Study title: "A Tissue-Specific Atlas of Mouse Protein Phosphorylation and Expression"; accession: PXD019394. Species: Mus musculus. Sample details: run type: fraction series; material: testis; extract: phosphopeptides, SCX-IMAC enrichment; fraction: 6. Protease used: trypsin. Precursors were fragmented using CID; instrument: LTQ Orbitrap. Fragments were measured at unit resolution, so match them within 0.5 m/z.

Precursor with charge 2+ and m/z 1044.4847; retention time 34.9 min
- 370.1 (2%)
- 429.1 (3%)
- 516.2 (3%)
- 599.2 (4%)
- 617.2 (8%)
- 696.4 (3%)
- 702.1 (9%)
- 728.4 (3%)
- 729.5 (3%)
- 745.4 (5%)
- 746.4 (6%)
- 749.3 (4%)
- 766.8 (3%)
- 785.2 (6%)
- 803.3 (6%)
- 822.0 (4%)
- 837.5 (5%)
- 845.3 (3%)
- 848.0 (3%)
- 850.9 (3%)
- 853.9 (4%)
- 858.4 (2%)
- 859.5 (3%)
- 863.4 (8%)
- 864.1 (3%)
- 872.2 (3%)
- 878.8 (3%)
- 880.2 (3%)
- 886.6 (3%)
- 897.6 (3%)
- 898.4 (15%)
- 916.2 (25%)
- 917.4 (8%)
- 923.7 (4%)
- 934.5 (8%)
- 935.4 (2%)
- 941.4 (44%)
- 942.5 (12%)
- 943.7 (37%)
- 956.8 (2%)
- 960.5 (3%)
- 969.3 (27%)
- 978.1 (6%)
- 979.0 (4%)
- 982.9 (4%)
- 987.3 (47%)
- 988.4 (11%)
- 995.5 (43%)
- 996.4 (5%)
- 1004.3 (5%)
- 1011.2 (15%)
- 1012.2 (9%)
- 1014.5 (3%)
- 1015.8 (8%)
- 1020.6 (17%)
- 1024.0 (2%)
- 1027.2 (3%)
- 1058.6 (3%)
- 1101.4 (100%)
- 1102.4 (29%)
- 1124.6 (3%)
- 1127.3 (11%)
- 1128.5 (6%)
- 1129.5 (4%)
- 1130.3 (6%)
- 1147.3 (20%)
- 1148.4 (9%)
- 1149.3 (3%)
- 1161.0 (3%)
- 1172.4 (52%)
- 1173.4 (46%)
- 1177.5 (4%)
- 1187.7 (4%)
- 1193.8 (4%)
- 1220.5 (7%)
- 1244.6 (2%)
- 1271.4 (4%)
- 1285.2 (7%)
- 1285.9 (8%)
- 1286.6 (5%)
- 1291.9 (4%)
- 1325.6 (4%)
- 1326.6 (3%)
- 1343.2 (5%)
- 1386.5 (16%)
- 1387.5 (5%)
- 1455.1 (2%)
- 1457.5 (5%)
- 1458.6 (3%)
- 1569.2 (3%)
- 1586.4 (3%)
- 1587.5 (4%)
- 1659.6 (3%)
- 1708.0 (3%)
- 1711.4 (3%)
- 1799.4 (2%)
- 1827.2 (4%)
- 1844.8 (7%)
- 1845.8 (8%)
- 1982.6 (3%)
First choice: SDPDSEATLAC(+57.02)PVQTSGQPK
Certainty: 99%
Modified residues: carbamidomethylation on C11
Chemical formula: C85H138N24O35S
Calculated monoisotopic mass: 2086.9477 Da
Share of listed intensity explained: 61%
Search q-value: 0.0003
Precursor neutral mass: 2086.955 Da
Residues the ladder does not order: S1-D2, P3-E6, P12-V13, G17-Q18, P19-K20
Explained peaks: 429.1 (y4) | 516.2 (y5) | 599.2 (y6-18) | 617.2 (y6) | 702.1 (b7) | 745.4 (y7) | 785.2 (b8-18) | 803.3 (b8) | 898.4 (b9-18) | 916.2 (b9) | 941.4 (y9) | 942.5 (y9 13C) | 943.7 (y18^2) | 969.3 (b10-18) | 987.3 (b10) | 988.4 (b10 13C) | 1101.4 (y10) | 1102.4 (y10 13C) | 1147.3 (b11) | 1148.4 (b11 13C) | 1172.4 (y11) | 1173.4 (y11 13C) | 1386.5 (y13) | 1387.5 (y13 13C) | 1457.5 (y14) | 1458.6 (y14 13C) | 1659.6 (b16) | 1844.8 (b18) | 1845.8 (b18 13C)